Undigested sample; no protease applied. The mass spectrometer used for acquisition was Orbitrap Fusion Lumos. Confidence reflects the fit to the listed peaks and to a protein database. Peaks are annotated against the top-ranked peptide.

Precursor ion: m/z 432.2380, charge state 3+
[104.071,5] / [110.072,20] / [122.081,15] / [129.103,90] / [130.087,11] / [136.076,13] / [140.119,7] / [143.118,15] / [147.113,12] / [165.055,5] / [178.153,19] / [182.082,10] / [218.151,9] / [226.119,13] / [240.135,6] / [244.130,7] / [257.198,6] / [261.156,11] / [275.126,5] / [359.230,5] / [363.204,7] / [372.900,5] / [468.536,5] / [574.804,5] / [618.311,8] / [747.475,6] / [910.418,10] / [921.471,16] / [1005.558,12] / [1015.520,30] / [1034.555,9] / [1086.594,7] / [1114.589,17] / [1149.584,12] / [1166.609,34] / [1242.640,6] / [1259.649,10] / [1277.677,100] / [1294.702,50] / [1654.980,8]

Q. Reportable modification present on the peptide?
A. No.

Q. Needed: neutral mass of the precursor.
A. 1293.692 Da. Working: subtract the proton mass 1.00728 from the m/z, then multiply by 3.

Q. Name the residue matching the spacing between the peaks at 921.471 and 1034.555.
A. gap=113.084; residue=leucine or isoleucine (L/I); residue mass=113.084

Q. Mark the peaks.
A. 147.113: y1 +K, 261.156: y2 +N, 618.311: y5 +DEI, 910.418: y7 +YE, 1166.609: y9 +KK, 257.198: b2 +KK, 129.103: b2++, 921.471: b7, 1034.555: b8 +I, 574.804: b9++ +N, 130.087: y1-NH3, 244.130: y2-NH3, 1149.584: y9-NH3, 1294.702: parent, 136.076: Imm-Y

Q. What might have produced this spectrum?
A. KKKYEDEINK (near certain)

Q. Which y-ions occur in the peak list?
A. y1, y2, y5, y7 and y9.